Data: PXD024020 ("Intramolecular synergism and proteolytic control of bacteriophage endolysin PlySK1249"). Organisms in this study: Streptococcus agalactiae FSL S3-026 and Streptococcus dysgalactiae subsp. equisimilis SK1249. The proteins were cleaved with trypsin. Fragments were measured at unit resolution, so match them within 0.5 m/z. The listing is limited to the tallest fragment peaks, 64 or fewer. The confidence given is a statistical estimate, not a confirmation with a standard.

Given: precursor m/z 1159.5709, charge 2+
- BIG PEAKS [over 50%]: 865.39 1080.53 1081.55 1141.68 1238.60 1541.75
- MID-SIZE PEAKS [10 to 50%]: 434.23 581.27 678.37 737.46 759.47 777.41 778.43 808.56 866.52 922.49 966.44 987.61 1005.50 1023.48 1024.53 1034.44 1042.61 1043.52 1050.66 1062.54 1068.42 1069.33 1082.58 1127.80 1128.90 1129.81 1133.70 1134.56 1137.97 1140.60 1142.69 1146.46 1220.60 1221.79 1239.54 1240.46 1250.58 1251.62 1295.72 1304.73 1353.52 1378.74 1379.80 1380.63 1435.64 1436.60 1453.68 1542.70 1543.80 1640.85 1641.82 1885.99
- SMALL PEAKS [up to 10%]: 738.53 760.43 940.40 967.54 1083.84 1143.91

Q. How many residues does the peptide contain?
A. Number of residues: 24.

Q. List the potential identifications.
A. YASGADIVYQVAGGTGAGVFSEAK 0.99

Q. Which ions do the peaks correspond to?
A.
- y12, 1080.53
- y12 M+1, 1081.55
- b12, 1238.60
- y16, 1541.75
- y9, 865.39
- y11, 1023.48
- y16 M+1, 1542.70
- y14, 1250.58
- y7, 737.46
- b8, 777.41
- y10, 966.44
- y5, 581.27
- y15, 1378.74
- b12 M+1, 1239.54
- y17, 1640.85
- y17 M+1, 1641.82
- b13, 1295.72
- b15-H2O, 1435.64
- y15 M+1, 1379.80
- y8, 808.56
- y11 M+1, 1024.53
- y9 M+1, 866.52
- b7, 678.37
- y12-H2O, 1062.54
- b15, 1453.68
- y14 M+1, 1251.62
- y11-H2O, 1005.50
- y22++, 1042.61
- b15-H2O M+1, 1436.60
- b8-H2O, 759.47
- b10, 1068.42
- b9-H2O, 922.49
- b12-H2O, 1220.60
- y4, 434.23
- b8 M+1, 778.43
- y10 M+1, 967.54
- b9, 940.40
- y7 M+1, 738.53

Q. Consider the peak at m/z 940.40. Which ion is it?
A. That peak, m/z 940.40, is b9: the first 9 residues (YASGADIVY), charge 1+.

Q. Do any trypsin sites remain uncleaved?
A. There are none.

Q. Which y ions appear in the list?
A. y4, y5, y7, y8, y9, y10, y11, y12, y14, y15, y16, y17 and y22.

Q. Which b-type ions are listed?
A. b7, b8, b9, b10, b12, b13 and b15.